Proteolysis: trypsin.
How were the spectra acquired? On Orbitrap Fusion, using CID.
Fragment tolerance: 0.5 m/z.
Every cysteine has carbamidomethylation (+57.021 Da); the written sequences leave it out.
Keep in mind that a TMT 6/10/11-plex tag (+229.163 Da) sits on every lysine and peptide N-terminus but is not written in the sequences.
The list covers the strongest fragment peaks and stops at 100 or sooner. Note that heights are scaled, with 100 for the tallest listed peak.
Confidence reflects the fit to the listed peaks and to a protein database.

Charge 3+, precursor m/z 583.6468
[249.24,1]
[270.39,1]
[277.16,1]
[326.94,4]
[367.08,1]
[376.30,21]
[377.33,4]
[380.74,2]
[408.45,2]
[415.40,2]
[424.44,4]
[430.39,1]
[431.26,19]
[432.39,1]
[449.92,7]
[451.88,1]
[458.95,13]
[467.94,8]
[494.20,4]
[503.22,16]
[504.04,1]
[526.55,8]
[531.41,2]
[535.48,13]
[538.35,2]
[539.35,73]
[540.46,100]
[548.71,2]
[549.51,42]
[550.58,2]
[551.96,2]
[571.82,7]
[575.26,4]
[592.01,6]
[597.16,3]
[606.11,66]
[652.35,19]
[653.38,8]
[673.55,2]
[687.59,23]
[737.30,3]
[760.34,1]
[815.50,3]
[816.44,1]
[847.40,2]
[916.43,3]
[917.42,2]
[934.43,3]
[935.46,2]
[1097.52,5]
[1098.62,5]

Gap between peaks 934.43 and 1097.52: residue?
The peaks are 163.09 apart, matching tyrosine (Y) with residue mass 163.06.

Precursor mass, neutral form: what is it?
1747.919 Da, where the mass equals 3 times (m/z − 1.00728).

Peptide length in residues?
Peptide length = 10 residues.

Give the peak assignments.
y1 +K = 376.30, y2 +Y = 539.35, y3 +I = 652.35, y3++ = 326.94, y4 +Y = 815.50, y4++ = 408.45, b5++ = 424.44, b6 +S = 934.43, b6++ = 467.94, b7 +Y = 1097.52, b7++ = 549.51, b8++ +I = 606.11, b9++ +Y = 687.59, b6-H2O = 916.43, b6-H2O++ = 458.95, b7-H2O++ = 540.46, y1 isotope = 377.33, y3 isotope = 653.38, y4 isotope = 816.44, b6-H2O isotope = 917.42, b6 isotope = 935.46

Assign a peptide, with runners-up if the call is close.
1. HETYSSYIYK - 99%

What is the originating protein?
Histone H2B (PAPYR_3997, A0ABQ8UJD0), residues 36 to 45.

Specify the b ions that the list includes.
b5, b6, b7, b8 and b9.

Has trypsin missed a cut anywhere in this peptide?
No missed sites.

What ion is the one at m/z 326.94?
The ion at m/z 326.94 is y3++, corresponding to the last 3 residues (IYK), charge 2+.